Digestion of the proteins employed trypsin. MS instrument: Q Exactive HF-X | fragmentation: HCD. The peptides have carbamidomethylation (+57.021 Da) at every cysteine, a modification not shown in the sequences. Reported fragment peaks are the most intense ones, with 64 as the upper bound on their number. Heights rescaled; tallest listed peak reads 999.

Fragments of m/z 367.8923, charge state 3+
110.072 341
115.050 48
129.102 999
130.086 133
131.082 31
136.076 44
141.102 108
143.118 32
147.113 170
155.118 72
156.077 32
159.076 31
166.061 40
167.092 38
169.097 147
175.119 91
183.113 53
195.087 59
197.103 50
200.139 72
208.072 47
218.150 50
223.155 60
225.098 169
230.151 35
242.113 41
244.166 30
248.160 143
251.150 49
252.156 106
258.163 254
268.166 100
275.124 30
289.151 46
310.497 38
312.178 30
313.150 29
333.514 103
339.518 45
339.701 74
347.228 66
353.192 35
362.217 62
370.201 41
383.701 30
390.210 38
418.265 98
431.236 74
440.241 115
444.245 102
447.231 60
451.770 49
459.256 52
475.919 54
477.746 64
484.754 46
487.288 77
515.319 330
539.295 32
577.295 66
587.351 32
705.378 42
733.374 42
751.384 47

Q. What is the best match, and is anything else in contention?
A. KASTAKPAVTK
Estimated probability: 99%

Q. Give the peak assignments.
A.
y1 147.113
y2 248.160
y3 347.228
y4 418.265
y5 515.319
y5 2+ 258.163
y9 2+ 451.770
y10 2+ 487.288
b2 200.139
b5 459.256
b6 587.351
y1-H2O 129.102
y1-NH3 130.086
y2-H2O 230.151
b2-NH3 183.113
parent-NH3 3+ 362.217
int PAV 268.166

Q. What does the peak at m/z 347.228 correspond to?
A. The annotation at m/z 347.228 is y3, which stands for the last 3 residues (VTK), charge 1+.

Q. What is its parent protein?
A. Histone H1 (A0A0F7SU87), residues 161 to 171.

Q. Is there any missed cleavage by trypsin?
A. 1, after K1.

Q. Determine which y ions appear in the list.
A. y1, y2, y3, y4, y5, y9 and y10.